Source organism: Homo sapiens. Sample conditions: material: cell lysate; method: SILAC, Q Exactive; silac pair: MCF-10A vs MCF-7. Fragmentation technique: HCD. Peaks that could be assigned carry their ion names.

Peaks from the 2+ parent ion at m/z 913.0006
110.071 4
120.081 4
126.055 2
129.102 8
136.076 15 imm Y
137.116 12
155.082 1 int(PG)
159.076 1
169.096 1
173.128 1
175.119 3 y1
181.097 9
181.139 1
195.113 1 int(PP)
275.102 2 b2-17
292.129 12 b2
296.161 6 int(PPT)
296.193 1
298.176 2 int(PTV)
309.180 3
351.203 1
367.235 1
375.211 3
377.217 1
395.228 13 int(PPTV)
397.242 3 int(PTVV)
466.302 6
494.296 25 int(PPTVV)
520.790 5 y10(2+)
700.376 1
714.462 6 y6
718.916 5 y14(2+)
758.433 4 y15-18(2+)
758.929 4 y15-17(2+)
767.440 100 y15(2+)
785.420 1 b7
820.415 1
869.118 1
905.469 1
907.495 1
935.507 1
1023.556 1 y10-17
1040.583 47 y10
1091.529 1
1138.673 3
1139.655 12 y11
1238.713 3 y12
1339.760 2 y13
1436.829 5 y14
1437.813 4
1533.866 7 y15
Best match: YQPPTVVPGGDLAKVQR (confidence 99%)
Elemental formula: C82H133N23O24; Mass error: -1.5 ppm; Matched intensity: 79%; Residues whose order the peaks leave open: Y1-Q2, P8-D11, L12-Q16